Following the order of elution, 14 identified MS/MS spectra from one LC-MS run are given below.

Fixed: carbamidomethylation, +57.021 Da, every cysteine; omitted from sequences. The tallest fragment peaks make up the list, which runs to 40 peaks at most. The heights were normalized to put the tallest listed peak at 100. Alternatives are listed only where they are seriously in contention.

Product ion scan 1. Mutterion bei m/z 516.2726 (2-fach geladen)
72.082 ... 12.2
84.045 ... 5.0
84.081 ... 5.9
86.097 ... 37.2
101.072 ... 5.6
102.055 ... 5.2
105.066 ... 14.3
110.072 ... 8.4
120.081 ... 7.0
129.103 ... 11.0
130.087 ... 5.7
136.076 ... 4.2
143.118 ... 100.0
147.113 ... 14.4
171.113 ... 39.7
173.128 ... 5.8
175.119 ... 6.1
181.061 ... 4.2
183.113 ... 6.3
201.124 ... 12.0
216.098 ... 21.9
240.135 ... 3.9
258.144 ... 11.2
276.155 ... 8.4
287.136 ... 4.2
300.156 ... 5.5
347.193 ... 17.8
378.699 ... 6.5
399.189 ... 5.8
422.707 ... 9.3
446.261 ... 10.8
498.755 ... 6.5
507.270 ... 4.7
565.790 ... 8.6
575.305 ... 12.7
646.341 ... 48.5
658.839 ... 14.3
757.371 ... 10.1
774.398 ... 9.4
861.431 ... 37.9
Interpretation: GLSQAEVAEK
Match confidence: 99%
Chemical formula: C43H74N12O17
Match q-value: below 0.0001
Ions assigned:
ion	m/z
y1+	147.113
y2+	276.155
y3+	347.193
y4+	446.261
y5+	575.305
y6+	646.341
y7+	774.398
y8+	861.431
b2+	171.113
b3+	258.144
y1-H2O+	129.103
y1-NH3+	130.087
y7-NH3+	757.371
y7-H2O++	378.699
y8-NH3++	422.707
b3-H2O+	240.135
a2+	143.118
precursor-H2O++	507.270
internal-LS-CO	173.128
internal-LS-H2O	183.113
internal-LS	201.124
internal-SQ	216.098
internal-SQA	287.136
internal-AEV	300.156
immonium V	72.082
immonium E-H2O	84.045
immonium K-NH3	84.081
immonium L/I	86.097
immonium Q	101.072
immonium E	102.055

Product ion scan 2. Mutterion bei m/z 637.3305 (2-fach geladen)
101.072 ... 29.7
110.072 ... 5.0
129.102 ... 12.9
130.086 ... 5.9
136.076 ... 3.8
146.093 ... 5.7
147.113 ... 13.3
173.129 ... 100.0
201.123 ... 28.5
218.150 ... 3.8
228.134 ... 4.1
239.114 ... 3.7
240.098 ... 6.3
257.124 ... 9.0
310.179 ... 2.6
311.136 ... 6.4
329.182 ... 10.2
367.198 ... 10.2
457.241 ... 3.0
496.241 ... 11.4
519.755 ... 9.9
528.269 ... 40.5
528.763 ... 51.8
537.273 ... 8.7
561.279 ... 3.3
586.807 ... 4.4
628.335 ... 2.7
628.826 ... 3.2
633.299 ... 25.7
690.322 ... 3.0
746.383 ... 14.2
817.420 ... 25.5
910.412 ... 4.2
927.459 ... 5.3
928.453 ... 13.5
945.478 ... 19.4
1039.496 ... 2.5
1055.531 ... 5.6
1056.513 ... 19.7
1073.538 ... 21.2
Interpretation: TVQQAIHEGYK
Match confidence: 99%
Chemical formula: C56H88N16O18
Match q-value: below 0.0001
Ions assigned:
ion	m/z
y1+	147.113
y2+	310.179
y3+	367.198
y4+	496.241
y5+	633.299
y6+	746.383
y7+	817.420
y8+	945.478
y9+	1073.538
y9++	537.273
y10++	586.807
b2+	201.123
b3+	329.182
b4+	457.241
y1-H2O+	129.102
y1-NH3+	130.086
y8-NH3+	928.453
y9-H2O+	1055.531
y9-NH3+	1056.513
y9-NH3++	528.763
a2+	173.129
internal-VQ	228.134
internal-QQ	257.124
immonium Q	101.072
immonium H	110.072
immonium Y	136.076

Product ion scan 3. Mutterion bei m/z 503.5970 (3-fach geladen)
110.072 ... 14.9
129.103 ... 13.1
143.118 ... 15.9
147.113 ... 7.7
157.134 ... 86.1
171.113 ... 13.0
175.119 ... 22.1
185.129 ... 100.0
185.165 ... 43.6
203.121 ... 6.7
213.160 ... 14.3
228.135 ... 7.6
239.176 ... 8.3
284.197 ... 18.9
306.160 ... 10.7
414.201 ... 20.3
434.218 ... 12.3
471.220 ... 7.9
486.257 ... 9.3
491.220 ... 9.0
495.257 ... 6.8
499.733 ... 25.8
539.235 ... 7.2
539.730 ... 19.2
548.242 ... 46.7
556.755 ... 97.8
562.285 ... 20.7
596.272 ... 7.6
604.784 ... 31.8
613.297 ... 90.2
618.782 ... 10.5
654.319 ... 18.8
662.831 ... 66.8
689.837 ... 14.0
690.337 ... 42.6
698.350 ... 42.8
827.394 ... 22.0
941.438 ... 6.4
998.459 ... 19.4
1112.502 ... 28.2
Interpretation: LAVINGNHQQQMR
Match confidence: 99%
Chemical formula: C62H105N23O19S
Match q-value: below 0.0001
Ions assigned:
ion	m/z
y1+	175.119
y2+	306.160
y3+	434.218
y5+	690.337
y6+	827.394
y6++	414.201
y7+	941.438
y7++	471.220
y8+	998.459
y8++	499.733
y9+	1112.502
y9++	556.755
y10++	613.297
y11++	662.831
y12++	698.350
b2+	185.129
b3+	284.197
y8-NH3++	491.220
y9-NH3++	548.242
y10-NH3++	604.784
y11-NH3++	654.319
y12-NH3++	689.837
a2+	157.134
internal-AV-CO	143.118
internal-AV	171.113
internal-VI-CO	185.165
internal-VI	213.160
internal-IN	228.135
immonium H	110.072

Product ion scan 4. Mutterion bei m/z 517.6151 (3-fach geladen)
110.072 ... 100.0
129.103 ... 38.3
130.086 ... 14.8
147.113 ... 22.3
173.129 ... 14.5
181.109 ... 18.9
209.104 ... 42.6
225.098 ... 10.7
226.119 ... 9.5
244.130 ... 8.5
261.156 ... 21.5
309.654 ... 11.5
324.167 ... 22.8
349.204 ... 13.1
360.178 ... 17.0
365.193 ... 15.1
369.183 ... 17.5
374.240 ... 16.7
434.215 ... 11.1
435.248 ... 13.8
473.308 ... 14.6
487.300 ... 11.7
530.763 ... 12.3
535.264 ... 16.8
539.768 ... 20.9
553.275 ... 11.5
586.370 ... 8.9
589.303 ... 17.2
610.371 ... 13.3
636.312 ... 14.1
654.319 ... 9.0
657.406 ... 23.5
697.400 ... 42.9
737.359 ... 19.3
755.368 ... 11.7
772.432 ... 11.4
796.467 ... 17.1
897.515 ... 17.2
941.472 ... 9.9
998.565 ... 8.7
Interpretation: HAGVSTTTVSHVINK
Match confidence: 99%
Chemical formula: C66H111N21O22
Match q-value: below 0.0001
Ions assigned:
ion	m/z
y1+	147.113
y2+	261.156
y3+	374.240
y4+	473.308
y5+	610.371
y6+	697.400
y6++	349.204
y7+	796.467
y8+	897.515
y9+	998.565
b2+	209.104
b4+	365.193
b6+	553.275
b7+	654.319
b8+	755.368
b10+	941.472
b11++	539.768
b12++	589.303
y1-H2O+	129.103
y1-NH3+	130.086
y2-NH3+	244.130
b5-H2O+	434.215
b6-H2O+	535.264
b7-H2O+	636.312
b8-H2O+	737.359
b8-H2O++	369.183
b11-H2O++	530.763
a2+	181.109
internal-SH	225.098
internal-VSH	324.167
immonium H	110.072

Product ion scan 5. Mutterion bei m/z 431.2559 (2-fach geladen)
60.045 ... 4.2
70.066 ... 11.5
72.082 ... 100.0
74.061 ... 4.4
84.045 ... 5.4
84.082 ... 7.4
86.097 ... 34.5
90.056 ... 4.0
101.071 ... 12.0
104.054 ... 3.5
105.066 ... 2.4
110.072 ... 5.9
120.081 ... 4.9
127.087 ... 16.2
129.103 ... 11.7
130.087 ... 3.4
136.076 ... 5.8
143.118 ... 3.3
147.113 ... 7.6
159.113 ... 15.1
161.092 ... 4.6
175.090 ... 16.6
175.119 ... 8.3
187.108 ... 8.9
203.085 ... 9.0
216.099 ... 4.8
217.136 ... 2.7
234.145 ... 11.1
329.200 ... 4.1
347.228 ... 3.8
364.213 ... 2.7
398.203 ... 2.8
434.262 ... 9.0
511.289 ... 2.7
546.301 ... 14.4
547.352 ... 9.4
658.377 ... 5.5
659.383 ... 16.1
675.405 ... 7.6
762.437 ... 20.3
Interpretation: VSQLSISK
Match confidence: 99%
Chemical formula: C37H68N10O13
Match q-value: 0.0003
Ions assigned:
ion	m/z
y1+	147.113
y2+	234.145
y3+	347.228
y4+	434.262
y5+	547.352
y6+	675.405
y7+	762.437
b2+	187.108
y1-H2O+	129.103
y1-NH3+	130.087
y6-NH3+	658.377
y6-H2O++	329.200
a2+	159.113
internal-SQ	216.099
immonium S	60.045
immonium V	72.082
immonium Q-NH3	84.045
immonium K-NH3	84.082
immonium L/I	86.097
immonium Q	101.071

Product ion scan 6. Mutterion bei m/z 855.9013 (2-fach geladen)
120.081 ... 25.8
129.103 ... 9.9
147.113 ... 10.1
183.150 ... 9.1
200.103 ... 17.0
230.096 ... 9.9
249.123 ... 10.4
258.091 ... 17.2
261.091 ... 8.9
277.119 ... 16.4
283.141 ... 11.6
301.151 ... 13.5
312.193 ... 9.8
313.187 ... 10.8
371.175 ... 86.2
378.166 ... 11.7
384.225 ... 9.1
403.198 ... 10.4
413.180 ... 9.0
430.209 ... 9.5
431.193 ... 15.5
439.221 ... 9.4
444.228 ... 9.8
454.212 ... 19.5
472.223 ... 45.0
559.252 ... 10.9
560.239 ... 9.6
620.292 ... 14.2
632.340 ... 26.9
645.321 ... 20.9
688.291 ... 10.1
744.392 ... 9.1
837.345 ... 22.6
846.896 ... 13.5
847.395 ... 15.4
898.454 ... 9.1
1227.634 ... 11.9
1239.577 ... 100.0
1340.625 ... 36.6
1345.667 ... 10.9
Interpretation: CPITPEDTSASLYEK
Match confidence: 90%
Chemical formula: C73H115N17O28S
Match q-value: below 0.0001
Ions assigned:
ion	m/z
y1+	147.113
y3+	439.221
y8+	898.454
y11+	1239.577
y11++	620.292
y12+	1340.625
b2+	258.091
b3+	371.175
b4+	472.223
y1-H2O+	129.103
b4-H2O+	454.212
a2+	230.096
a4+	444.228
precursor-H2O++	846.896
internal-PIT	312.193
precursor-H2O++ M+1	847.395
Apparently also in the isolation window: LAQAVNQLQVGPASDAK, 2+, precursor 855.46. Ions: b3+ 313.187, b4+ 384.225, y7+ 645.321, y8+ 744.392, y12+ 1227.634

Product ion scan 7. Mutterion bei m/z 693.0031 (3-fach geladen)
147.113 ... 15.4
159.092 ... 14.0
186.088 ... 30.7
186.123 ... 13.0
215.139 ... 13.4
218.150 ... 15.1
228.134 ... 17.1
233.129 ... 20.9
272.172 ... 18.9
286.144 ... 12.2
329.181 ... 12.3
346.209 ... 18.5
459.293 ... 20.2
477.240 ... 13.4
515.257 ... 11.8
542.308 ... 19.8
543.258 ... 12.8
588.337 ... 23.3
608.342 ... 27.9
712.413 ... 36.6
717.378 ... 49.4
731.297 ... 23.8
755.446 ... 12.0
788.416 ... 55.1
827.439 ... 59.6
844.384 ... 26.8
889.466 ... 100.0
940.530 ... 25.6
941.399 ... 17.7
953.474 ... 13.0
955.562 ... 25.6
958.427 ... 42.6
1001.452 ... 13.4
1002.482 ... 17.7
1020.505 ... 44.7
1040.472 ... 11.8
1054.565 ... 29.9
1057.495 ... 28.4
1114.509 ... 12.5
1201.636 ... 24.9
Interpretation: GDDKWELNVMTAEELQAK
Match confidence: 99%
Chemical formula: C89H141N23O32S
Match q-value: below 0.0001
Ions assigned:
ion	m/z
y1+	147.113
y2+	218.150
y3+	346.209
y4+	459.293
y5+	588.337
y6+	717.378
y7+	788.416
y8+	889.466
y9+	1020.505
b6+	731.297
b7+	844.384
b8+	958.427
b9+	1057.495
y3-NH3+	329.181
b8-NH3+	941.399
b9-NH3+	1040.472
internal-LN	228.134
internal-WELN	543.258
immonium W	159.092

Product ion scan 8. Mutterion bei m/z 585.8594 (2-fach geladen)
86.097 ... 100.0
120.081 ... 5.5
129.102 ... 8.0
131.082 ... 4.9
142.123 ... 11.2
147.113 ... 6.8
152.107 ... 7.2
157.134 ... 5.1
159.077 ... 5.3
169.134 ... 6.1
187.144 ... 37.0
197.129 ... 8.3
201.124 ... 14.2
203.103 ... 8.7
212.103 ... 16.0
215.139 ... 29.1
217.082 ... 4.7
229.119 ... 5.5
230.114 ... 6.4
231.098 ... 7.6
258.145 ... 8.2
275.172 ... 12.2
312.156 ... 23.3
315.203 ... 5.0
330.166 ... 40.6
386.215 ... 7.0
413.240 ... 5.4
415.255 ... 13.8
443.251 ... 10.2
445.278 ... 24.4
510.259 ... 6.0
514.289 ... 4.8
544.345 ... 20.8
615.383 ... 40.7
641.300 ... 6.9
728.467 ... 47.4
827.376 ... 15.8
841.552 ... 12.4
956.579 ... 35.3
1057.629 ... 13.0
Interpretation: LTDILAVGLQK
Match confidence: 99%
Chemical formula: C53H95N13O16
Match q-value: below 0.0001
Ions assigned:
ion	m/z
y1+	147.113
y2+	275.172
y4+	445.278
y5+	544.345
y6+	615.383
y7+	728.467
y8+	841.552
y9+	956.579
y10+	1057.629
b2+	215.139
b3+	330.166
b4+	443.251
y1-H2O+	129.102
y2-NH3+	258.145
b2-H2O+	197.129
b3-H2O+	312.156
a2+	187.144
a4+	415.255
internal-DI-CO	201.124
internal-TD	217.082
internal-DI	229.119
internal-DILA	413.240
immonium L/I	86.097
Apparently also in the isolation window: ASAIWMSFEK, 2+, precursor 585.29. Ions: b2+ 159.077, b3+ 230.114, y4+ 510.259, y5+ 641.300, y6+ 827.376

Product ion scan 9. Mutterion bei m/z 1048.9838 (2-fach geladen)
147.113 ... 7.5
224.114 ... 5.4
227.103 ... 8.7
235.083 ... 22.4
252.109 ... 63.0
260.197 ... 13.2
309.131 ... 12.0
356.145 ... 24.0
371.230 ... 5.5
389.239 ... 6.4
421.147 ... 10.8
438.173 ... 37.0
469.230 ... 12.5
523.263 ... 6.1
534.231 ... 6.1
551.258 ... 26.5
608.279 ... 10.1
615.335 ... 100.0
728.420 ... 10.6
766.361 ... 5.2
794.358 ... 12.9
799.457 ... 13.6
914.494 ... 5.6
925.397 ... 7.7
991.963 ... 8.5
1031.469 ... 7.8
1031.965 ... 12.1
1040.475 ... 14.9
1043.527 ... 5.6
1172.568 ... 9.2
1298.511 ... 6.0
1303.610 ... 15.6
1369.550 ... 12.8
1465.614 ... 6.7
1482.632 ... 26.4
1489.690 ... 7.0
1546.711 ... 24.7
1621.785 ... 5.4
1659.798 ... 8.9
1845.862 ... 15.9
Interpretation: NHGEIGWMEEDALPEELK
Match confidence: 99%
Chemical formula: C91H137N23O32S
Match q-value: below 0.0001
Ions assigned:
ion	m/z
y1+	147.113
y2+	260.197
y3+	389.239
y5+	615.335
y6+	728.420
y7+	799.457
y9+	1043.527
y10+	1172.568
y11+	1303.610
y12+	1489.690
y13+	1546.711
y14+	1659.798
y16+	1845.862
y17++	991.963
b2+	252.109
b3+	309.131
b4+	438.173
b5+	551.258
b6+	608.279
b7+	794.358
b8+	925.397
b11+	1298.511
b12+	1369.550
b13+	1482.632
y3-H2O+	371.230
b2-NH3+	235.083
b4-NH3+	421.147
b5-NH3+	534.231
b13-NH3+	1465.614
a2+	224.114
a5+	523.263
a7+	766.361
precursor-NH3++	1040.475
internal-PE	227.103
internal-PEE	356.145
internal-LPEE	469.230

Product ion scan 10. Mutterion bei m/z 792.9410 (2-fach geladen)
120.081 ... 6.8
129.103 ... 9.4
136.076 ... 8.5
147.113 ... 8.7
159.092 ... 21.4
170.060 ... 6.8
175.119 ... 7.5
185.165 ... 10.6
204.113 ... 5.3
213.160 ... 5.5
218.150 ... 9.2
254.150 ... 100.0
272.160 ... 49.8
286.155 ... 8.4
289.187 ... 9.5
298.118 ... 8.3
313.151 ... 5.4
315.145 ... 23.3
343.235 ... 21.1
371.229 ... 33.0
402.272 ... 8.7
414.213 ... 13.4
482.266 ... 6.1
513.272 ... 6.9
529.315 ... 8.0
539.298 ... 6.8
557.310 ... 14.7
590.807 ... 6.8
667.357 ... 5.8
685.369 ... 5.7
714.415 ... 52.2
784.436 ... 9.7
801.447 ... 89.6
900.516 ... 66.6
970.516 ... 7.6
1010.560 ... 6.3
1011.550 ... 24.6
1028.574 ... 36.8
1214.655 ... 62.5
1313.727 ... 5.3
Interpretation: GTLVWQVSPSQLAAK
Match confidence: 99%
Chemical formula: C72H117N19O21
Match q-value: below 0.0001
Ions assigned:
ion	m/z
y1+	147.113
y2+	218.150
y3+	289.187
y4+	402.272
y7+	714.415
y8+	801.447
y9+	900.516
y10+	1028.574
y11+	1214.655
y12+	1313.727
b3+	272.160
b4+	371.229
b5+	557.310
b6+	685.369
b7+	784.436
y1-H2O+	129.103
y10-H2O+	1010.560
y10-NH3+	1011.550
b3-H2O+	254.150
b5-H2O+	539.298
b6-H2O+	667.357
a4+	343.235
a5+	529.315
internal-LV-CO	185.165
internal-LV	213.160
internal-VW	286.155
internal-PSQ	313.151
internal-WQ	315.145
internal-VWQ	414.213
immonium W	159.092

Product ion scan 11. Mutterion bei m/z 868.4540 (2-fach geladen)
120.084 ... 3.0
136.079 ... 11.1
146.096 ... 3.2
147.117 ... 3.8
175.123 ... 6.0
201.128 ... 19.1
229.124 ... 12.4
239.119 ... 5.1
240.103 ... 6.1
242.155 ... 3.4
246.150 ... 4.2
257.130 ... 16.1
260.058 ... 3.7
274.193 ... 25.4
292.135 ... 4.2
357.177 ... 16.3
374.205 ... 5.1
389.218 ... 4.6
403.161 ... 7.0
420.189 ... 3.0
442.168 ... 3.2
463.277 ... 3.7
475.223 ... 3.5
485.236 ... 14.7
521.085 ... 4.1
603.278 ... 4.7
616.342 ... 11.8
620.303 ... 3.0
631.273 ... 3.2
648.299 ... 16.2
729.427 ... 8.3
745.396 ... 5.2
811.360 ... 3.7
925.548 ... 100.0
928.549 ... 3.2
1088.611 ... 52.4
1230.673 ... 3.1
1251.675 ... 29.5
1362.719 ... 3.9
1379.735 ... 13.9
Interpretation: DLQQYYPVIQVDVR
Match confidence: 99%
Chemical formula: C79H122N20O24
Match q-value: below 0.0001
Ions assigned:
ion	m/z
y3+	389.218
y5+	616.342
y6+	729.427
y8+	925.548
y8++	463.277
y9+	1088.611
y10+	1251.675
y11+	1379.735
b3+	357.177
b4+	485.236
b5+	648.299
b6+	811.360
y11-NH3+	1362.719
y12-H2O++	745.396
b5-NH3+	631.273
a5+	620.303
internal-QQY	420.189

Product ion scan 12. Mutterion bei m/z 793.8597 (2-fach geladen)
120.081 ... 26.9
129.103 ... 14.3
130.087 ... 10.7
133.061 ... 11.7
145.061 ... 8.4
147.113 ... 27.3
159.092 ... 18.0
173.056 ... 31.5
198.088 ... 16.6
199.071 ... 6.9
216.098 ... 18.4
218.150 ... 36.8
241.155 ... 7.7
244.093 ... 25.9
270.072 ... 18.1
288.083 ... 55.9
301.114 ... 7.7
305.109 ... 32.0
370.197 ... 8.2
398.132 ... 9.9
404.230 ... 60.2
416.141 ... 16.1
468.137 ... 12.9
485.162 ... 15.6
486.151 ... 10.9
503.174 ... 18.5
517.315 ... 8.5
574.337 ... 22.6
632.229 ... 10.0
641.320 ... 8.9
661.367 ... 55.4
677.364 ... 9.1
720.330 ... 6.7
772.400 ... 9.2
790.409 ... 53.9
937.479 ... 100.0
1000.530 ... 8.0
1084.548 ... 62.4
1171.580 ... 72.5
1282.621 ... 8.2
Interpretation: DGDQSFFESGLWAK
Match confidence: 99%
Chemical formula: C72H99N17O24
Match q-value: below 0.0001
Ions assigned:
ion	m/z
y1+	147.113
y2+	218.150
y3+	404.230
y4+	517.315
y5+	574.337
y6+	661.367
y7+	790.409
y8+	937.479
y9+	1084.548
y10+	1171.580
b2+	173.056
b3+	288.083
b4+	416.141
b5+	503.174
y1-H2O+	129.103
y1-NH3+	130.087
y7-H2O+	772.400
y11-NH3+	1282.621
y11-H2O++	641.320
b3-H2O+	270.072
b4-H2O+	398.132
b5-H2O+	485.162
b5-NH3+	486.151
b6-H2O+	632.229
a2+	145.061
internal-QS-H2O	198.088
internal-QS	216.098
internal-DQ	244.093
internal-GDQ	301.114
immonium F	120.081
immonium W	159.092

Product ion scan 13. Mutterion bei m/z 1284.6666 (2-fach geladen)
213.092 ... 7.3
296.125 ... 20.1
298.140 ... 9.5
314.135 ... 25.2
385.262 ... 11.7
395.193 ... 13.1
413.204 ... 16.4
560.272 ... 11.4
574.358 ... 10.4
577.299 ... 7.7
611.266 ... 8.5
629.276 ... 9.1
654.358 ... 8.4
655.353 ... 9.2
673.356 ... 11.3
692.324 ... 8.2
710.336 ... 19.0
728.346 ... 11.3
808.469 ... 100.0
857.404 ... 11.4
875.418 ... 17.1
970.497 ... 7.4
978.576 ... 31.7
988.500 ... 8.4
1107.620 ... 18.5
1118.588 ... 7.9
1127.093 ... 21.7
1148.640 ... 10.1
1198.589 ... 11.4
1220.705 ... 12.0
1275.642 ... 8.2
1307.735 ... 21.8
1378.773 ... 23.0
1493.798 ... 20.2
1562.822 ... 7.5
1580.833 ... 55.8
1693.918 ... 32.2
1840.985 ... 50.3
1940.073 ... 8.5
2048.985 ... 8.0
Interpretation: DSLPDTVFLSDASLEGLPHSNLLK
Match confidence: 99%
Chemical formula: C114H182N28O39
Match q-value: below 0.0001
Ions assigned:
ion	m/z
y5+	574.358
y7+	808.469
y9+	978.576
y10+	1107.620
y11+	1220.705
y12+	1307.735
y13+	1378.773
y14+	1493.798
y15+	1580.833
y16+	1693.918
y17+	1840.985
y21++	1127.093
b4+	413.204
b6+	629.276
b7+	728.346
b8+	875.418
b9+	988.500
y15-H2O+	1562.822
y21-NH3++	1118.588
b3-H2O+	298.140
b4-H2O+	395.193
b6-H2O+	611.266
b7-H2O+	710.336
b8-H2O+	857.404
internal-PD	213.092
internal-PDT-H2O	296.125
internal-PDT	314.135
internal-PDTVF	560.272
internal-PDTVFL	673.356

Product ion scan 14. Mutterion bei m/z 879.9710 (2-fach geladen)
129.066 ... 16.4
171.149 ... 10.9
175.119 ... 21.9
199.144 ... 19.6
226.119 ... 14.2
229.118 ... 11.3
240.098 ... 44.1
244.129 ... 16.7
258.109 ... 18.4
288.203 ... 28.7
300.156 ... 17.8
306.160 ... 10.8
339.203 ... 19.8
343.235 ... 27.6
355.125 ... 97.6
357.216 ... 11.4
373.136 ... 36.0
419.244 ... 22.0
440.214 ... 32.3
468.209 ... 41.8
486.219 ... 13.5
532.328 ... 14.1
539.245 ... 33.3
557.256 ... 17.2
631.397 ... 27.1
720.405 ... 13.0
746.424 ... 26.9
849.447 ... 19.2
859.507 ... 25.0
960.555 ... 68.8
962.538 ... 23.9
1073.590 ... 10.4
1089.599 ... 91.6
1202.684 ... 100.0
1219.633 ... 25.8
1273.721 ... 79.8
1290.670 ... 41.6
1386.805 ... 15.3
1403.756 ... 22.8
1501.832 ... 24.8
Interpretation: EQDLALETLDVILMR
Match confidence: 99%
Chemical formula: C76H131N19O26S
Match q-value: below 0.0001
Ions assigned:
ion	m/z
y1+	175.119
y2+	306.160
y3+	419.244
y4+	532.328
y5+	631.397
y6+	746.424
y7+	859.507
y8+	960.555
y9+	1089.599
y10+	1202.684
y11+	1273.721
y12+	1386.805
y13+	1501.832
b2+	258.109
b3+	373.136
b4+	486.219
b5+	557.256
b2-H2O+	240.098
b3-H2O+	355.125
b4-H2O+	468.209
b5-H2O+	539.245
internal-DL	229.118
internal-DLA	300.156
Apparently also in the isolation window: AATILAEQLEAFVDLR, 2+, precursor 880.48. Ions: b3+ 244.129, y2+ 288.203, b4+ 357.216, y6+ 720.405, y7+ 849.447, y8+ 962.538, y10+ 1219.633, y11+ 1290.670, y12+ 1403.756

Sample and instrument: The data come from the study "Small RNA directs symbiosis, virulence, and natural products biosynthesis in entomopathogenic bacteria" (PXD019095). The sample comes from Photorhabdus laumondii. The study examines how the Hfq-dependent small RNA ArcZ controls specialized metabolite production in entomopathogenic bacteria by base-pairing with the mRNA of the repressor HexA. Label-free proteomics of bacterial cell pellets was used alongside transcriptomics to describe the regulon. Protease used: trypsin. Mass spectrometer: Q Exactive.